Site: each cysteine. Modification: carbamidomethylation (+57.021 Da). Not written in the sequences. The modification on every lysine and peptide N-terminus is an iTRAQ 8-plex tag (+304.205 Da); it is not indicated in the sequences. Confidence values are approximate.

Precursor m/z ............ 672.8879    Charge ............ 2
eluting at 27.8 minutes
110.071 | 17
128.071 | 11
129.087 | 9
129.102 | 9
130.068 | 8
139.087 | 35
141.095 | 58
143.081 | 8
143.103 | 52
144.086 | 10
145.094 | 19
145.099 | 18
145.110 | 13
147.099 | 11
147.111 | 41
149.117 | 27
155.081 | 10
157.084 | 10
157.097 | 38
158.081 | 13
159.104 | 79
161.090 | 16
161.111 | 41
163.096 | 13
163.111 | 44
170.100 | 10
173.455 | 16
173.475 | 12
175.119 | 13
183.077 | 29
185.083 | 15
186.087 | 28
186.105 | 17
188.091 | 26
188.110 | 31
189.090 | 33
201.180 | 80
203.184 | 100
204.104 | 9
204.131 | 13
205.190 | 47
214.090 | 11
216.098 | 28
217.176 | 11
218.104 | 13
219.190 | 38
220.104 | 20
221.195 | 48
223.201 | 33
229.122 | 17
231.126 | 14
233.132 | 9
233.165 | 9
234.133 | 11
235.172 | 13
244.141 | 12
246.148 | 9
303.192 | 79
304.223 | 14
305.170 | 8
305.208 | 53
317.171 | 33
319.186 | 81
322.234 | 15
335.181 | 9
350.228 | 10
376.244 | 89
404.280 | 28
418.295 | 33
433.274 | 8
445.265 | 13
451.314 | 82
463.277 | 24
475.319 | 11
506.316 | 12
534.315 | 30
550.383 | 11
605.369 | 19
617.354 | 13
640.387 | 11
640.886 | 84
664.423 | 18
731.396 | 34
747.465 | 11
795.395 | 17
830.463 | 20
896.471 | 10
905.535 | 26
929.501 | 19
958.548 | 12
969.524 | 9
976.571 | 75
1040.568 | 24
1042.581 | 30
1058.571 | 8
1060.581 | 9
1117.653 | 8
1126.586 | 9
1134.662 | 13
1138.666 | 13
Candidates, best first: {"ASAM[Oxidation]NVK": "fairly confident"}
Modifications: oxidation on M4 | Theoretical neutral mass: 1343.7692 Da | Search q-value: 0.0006 | Residues whose order the peaks leave open: none
Assigned peaks: 305.21 [tag ion] | 376.24 [b1] | 445.27 [b2-H2O] | 451.31 [y1] | 463.28 [b2] | 506.32 [a3] | 534.32 [b3] | 550.38 [y2] | 617.35 [b4-CH4SO] | 640.89 [precursor-CH4SO^2] | 664.42 [y3] | 731.40 [b5-CH4SO] | 795.40 [b5] | 830.46 [b6-CH4SO] | 969.52 [y6]

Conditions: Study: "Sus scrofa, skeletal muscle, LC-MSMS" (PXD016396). The sample was sourced from Sus scrofa domesticus. The enzyme used for digestion was trypsin. Precursors were fragmented using HCD; instrument: Orbitrap Fusion.